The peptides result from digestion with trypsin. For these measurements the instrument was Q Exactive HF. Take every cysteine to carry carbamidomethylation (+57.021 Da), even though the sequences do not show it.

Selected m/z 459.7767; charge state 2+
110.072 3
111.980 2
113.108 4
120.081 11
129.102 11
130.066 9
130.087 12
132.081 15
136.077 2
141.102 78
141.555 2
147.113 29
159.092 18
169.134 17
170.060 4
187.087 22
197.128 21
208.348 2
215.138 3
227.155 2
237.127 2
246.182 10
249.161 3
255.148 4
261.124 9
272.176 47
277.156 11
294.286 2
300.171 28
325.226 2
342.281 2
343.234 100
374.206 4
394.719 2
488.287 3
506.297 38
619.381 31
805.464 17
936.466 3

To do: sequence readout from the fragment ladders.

In neutral form, the 2+ precursor at m/z 459.7767 has a mass of 917.539 Da.

We read the y series from the C-terminus, starting from water plus a proton (19.018):
y1 147.113: +128.095 = K
y2 246.182: +99.069 = V
y3 343.234: +97.052 = P
y4 506.297: +163.063 = Y
y5 619.381: +113.084 = L/I
y6 805.464: +186.083 = W
Last y -> MH+ (whole peptide): 113.08 = L/I

Record: peptide LWIYPVK, matched; mass 917.537 Da, calculated. The ladders do not distinguish L from I.

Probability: 99%
Peaks accounted for:
129.10 → y1-H2O
130.09 → y1-NH3
136.08 → Y immonium
147.11 → y1
159.09 → W immonium
169.13 → int(PV-CO)
197.13 → int(PV)
246.18 → y2
249.16 → int(IY-CO)
261.12 → int(YP)
272.18 → a2
277.16 → int(IY)
300.17 → b2
325.23 → y3-H2O
343.23 → y3
374.21 → int(IYP)
394.72 → y6-NH3²⁺
488.29 → y4-H2O
506.30 → y4
619.38 → y5
805.46 → y6